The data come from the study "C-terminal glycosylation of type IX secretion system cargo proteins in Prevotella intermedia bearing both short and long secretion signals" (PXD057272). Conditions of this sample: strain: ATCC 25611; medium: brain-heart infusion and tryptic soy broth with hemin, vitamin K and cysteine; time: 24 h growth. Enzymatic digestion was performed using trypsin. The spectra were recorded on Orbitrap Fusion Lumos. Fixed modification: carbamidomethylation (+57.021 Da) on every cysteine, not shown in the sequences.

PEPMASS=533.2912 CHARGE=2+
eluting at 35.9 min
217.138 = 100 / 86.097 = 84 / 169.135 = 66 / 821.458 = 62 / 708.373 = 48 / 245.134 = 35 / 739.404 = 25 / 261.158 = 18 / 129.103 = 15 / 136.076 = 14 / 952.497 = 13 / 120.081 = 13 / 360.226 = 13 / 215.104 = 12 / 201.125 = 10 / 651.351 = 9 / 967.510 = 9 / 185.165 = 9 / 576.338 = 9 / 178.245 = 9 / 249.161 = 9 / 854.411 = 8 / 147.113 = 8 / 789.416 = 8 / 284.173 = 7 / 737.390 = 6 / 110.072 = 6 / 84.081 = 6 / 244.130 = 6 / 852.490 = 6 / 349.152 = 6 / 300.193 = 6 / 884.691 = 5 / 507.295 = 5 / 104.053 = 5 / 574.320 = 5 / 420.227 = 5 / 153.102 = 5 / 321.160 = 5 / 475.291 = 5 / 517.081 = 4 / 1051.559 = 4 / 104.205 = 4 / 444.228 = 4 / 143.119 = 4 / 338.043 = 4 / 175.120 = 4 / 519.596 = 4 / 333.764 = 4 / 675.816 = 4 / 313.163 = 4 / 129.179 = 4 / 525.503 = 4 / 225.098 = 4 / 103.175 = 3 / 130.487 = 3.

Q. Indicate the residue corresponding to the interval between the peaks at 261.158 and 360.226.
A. Spacing 99.068 -> valine (V), residue mass 99.068.

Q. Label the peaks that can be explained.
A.
| m/z | ion |
|---|---|
| 147.113 | y1 |
| 261.158 | y2 |
| 360.226 | y3 |
| 507.295 | y4 |
| 651.351 | y6 |
| 708.373 | y7 |
| 821.458 | y8 |
| 952.497 | y9 |
| 245.134 | b2 |
| 129.103 | y1-H2O |
| 244.130 | y2-NH3 |
| 217.138 | a2 |
| 349.152 | internal GGSF |
| 84.081 | imm K-NH3 |
| 86.097 | imm L/I |
| 104.053 | imm M |
| 120.081 | imm F |

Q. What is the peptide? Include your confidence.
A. IMLGGSFVNK
ID confidence: near certain
Not ruled out: nothing close